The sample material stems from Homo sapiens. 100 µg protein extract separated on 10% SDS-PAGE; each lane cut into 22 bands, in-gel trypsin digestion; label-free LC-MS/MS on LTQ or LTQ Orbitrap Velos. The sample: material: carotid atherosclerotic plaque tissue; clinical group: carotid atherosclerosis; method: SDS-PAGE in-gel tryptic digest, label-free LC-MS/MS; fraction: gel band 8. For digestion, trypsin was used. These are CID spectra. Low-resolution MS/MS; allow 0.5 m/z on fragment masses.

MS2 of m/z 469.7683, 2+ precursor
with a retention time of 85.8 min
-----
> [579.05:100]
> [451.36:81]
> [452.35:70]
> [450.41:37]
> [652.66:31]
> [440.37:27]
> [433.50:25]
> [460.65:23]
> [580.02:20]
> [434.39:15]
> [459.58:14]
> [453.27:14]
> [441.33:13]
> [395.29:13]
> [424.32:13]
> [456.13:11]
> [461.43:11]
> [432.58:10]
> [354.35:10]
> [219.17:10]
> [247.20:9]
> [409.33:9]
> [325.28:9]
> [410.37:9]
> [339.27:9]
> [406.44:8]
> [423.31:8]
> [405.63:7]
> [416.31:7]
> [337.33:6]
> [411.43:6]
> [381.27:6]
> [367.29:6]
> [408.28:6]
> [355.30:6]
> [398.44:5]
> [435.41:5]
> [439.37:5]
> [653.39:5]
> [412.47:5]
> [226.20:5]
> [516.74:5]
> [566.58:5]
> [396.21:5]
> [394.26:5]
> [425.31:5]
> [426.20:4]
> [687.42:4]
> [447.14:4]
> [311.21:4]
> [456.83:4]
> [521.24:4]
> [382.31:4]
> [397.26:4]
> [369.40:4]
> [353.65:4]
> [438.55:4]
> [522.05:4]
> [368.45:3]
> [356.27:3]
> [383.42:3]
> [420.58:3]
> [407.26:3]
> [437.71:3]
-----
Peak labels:
b3	354.35
b4	451.36
b3-NH3	337.33
prec-H2O++	460.65
Suggested sequence: KPKPEDPK 0.50